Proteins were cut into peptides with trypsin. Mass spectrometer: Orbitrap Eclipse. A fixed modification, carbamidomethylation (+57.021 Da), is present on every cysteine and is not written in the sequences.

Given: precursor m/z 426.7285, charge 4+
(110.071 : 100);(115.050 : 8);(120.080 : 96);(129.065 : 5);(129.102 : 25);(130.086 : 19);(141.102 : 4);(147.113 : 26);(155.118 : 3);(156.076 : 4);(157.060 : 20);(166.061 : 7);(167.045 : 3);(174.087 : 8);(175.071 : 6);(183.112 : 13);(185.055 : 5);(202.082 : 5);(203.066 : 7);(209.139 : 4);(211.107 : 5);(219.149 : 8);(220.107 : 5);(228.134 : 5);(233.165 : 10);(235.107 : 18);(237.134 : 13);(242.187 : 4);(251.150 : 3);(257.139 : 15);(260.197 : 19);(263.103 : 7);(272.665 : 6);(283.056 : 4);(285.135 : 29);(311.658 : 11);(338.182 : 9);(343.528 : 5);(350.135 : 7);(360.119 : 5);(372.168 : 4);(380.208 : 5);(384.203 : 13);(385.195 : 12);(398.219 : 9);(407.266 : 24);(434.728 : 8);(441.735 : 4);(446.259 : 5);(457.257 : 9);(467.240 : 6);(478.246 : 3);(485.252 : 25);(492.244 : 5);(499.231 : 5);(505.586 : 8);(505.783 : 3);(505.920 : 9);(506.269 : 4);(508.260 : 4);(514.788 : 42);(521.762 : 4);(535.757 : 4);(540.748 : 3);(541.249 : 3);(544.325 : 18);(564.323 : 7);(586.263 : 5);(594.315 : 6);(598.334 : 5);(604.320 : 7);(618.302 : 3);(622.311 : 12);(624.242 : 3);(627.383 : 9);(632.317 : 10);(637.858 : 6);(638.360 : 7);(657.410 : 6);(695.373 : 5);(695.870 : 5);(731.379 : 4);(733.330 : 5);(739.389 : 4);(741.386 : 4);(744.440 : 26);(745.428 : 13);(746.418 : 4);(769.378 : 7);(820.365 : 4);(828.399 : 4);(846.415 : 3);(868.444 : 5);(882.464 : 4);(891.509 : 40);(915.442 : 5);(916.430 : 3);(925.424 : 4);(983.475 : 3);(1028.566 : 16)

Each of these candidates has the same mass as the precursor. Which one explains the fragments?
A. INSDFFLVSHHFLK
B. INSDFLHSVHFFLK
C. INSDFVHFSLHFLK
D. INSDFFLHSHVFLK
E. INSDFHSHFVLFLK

INSDFVHFSLHFLK, labeled C.

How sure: 0.99
Annotation: immonium H at 110.071, immonium F at 120.080, y1-H2O at 129.102, y1-NH3 at 130.086, y1 at 147.113, int. NS-CO at 174.087, int. SD-CO at 175.071, int. SD-H2O at 185.055, int. NS at 202.082, int. SD at 203.066, int. VH-CO at 209.139, b2-NH3 at 211.107, b2 at 228.134, int. FS at 235.107, int. VH at 237.134, y2-H2O at 242.187, int. LH at 251.150, int. HF-CO at 257.139, y2 at 260.197, int. DF at 263.103, y4 2+ at 272.665, int. HF at 285.135, int. SLH at 338.182, y8 3+ at 343.528, int. SDF at 350.135, int. HFS at 372.168, int. FVH at 384.203, int. LHF at 398.219, y3 at 407.266, y7 2+ at 446.259, int. HFSL at 485.252, int. DFVH at 499.231, y8-H2O 2+ at 505.783, y8 2+ at 514.788, y4 at 544.325, y9 2+ at 564.323, y10 2+ at 637.858, y10 2+ isotope at 638.360, y5 at 657.410, y11 2+ at 695.373, y11 2+ isotope at 695.870, y6 at 744.440, y7 at 891.509, y8 at 1028.566